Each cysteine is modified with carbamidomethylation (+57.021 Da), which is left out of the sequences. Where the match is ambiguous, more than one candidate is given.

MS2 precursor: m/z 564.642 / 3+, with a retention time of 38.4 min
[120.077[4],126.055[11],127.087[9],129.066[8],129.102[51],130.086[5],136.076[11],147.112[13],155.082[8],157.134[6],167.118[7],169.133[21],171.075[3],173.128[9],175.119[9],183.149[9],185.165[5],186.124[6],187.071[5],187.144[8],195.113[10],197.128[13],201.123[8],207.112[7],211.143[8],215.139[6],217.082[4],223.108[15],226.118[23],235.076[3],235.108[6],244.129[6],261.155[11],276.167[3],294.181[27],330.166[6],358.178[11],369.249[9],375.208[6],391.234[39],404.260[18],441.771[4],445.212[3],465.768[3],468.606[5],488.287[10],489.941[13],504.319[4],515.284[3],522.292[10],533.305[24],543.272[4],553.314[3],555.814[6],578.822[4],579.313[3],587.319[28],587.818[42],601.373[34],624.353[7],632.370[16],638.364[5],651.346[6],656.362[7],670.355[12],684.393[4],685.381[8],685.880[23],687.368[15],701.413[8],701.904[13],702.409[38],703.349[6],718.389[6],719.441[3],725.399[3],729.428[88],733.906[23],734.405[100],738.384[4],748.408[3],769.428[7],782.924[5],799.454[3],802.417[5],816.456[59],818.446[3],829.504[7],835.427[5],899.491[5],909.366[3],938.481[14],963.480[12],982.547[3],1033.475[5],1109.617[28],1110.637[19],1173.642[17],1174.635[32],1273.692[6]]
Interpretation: AGPPPVPLM[Oxidation]SPVETRK
Confidence: confident
Modified residues: oxidation on M9
Theoretical neutral mass: 1690.9076 Da
Bond coverage: 11 of 15
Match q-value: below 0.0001
Measured neutral mass: 1690.904 Da
Order not fixed by the main ion series: A1-G2, P5-V6, P7-L8, T14-R15
Ion assignments:
mz,ion
129.07,b2+
129.10,y1-H2O+
130.09,y1-NH3+
147.11,y1+
226.12,b3+
294.18,internal PPV
330.17,internal VET
358.18,internal PLM[Oxidation]
391.23,internal PPPV
404.26,y3+
445.21,internal PLM[Oxidation]S
488.29,internal PPPVP
504.32,internal PPVPL
515.28,y4-H2O+
533.31,y4+
587.32,y10++
601.37,internal PPPVPL
632.37,y5+
685.38,y12++
701.90,y13-CH4SO++
725.40,y13-NH3++
729.43,b8+
733.91,y13++
802.42,y15-NH3++
816.46,y7+
899.49,y8-CH4SO+
963.48,b10+
1173.64,y10+

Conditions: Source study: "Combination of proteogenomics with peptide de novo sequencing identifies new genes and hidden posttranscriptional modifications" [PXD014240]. Origin (species): Sordaria macrospora. Protease: trypsin.